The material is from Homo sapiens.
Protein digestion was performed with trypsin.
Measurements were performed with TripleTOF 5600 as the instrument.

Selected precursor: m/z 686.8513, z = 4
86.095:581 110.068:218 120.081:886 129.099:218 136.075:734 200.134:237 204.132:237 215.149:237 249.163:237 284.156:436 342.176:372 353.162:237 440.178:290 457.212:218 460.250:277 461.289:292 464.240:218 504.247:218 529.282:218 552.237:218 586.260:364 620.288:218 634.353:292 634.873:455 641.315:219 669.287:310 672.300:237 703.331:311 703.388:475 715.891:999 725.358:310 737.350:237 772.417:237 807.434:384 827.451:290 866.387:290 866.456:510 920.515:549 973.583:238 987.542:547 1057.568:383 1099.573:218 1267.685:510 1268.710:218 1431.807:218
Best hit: NNIDVFYFSTLYPLHILFVEDGK [near certain, 99%]
Modifications: none; Theoretical neutral mass: 2743.3898 Da; Error: -5.0 ppm; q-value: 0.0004; Organism: Homo sapiens
Fragment assignments: 86.095 L/I immonium, 120.081 F immonium, 136.075 Y immonium, 204.132 y2, 342.176 b3, 440.178 b4-17, 457.212 b4, 529.282 y9^2, 634.353 y11^2, 703.331 b6, 715.891 y12^2, 772.417 y13^2, 807.434 y7, 866.456 y15^2, 920.515 y8, 1057.568 y9, 1099.573 b18^2, 1267.685 y11